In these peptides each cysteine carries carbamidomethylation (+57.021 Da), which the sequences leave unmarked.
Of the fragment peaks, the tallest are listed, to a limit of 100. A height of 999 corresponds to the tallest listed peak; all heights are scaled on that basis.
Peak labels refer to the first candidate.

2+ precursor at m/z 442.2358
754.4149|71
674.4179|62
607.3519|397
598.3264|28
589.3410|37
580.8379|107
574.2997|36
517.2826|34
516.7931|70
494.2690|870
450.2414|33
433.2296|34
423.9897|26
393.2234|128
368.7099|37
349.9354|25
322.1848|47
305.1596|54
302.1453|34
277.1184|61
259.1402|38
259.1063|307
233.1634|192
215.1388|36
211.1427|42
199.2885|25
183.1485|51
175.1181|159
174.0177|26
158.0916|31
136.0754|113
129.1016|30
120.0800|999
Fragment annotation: imm. F 120.0800 | y4 494.2690 | y5 607.3519 | b2-H2O 259.1063 | y1 175.1181 | y3 393.2234 | y6 754.4149 | b2 277.1184 | y2-NH3 305.1596 | y2 322.1848 | y5-H2O 589.3410 | y6-H2O(2+) 368.7099 | int IT 215.1388 | precursor-H2O(2+) 433.2296 | y1-NH3 158.0916
Putative peptide: [Acetyl]-SFITAFR (confident)
Formula: C42H62N10O11 | Intensity explained: 77% | Backbone bonds with an ion: 6 of 6 | Protein match: tRNA (guanine-N(7)-)-methyltransferase non-catalytic subunit (wdr-4, Q23232) | Organism: Caenorhabditis elegans | Measured neutral mass: 882.457 Da | Order taken from the database: none

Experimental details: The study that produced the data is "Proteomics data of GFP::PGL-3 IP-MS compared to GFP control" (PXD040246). The sample was sourced from Caenorhabditis elegans. Recorded for this sample: material: embryos; treatment: heat stress (26 °C); extract: GFP-Trap immunoprecipitation. Digestion protease: trypsin. MS2 spectra: HCD, acquired on Orbitrap Exploris 480.